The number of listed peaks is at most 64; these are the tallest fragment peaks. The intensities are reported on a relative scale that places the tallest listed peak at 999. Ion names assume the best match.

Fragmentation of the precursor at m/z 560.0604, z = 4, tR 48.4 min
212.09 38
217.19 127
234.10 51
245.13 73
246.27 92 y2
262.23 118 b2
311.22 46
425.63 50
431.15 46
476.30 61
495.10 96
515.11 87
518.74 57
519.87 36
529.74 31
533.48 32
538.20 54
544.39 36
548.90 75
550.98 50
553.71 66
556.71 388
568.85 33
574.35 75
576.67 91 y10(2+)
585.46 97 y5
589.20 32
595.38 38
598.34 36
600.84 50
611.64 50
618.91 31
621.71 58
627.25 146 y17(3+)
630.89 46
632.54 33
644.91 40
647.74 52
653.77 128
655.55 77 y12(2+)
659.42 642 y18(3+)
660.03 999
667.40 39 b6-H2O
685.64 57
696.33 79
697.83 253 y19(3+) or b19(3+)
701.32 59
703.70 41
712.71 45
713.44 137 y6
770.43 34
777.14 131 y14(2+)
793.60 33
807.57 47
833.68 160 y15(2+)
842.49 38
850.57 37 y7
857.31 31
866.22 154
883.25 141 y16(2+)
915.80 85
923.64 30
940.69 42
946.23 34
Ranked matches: {"FNPNVLKDSALSTHKPIEVK": "99%"}
PTMs: none | Chemical formula: C101H165N27O30 | Theoretical neutral mass: 2236.2216 Da | Precursor error: -4.0 ppm | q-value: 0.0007 | Protein match: LIM domain-binding protein 3 isoform X5 (LDB3, A0A6J0UQT4) | Protein positions: 122-141 | Residues whose order the peaks leave open: F1-N2, K7-D8, S9-A10, L11-T13, P16-E18, V19-K20

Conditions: Taxonomy: Pogona vitticeps. The study profiles transcriptome and proteome changes across the hibernation season in a reptile, the central bearded dragon. Brain, heart and skeletal muscle were taken from three male animals per time point; proteomics compared late hibernation with 2 months post-arousal using label-free quantification. Proteins were digested with trypsin. The peptides were measured on Orbitrap Fusion Lumos. MS2 resolution: low (0.5 m/z tolerance).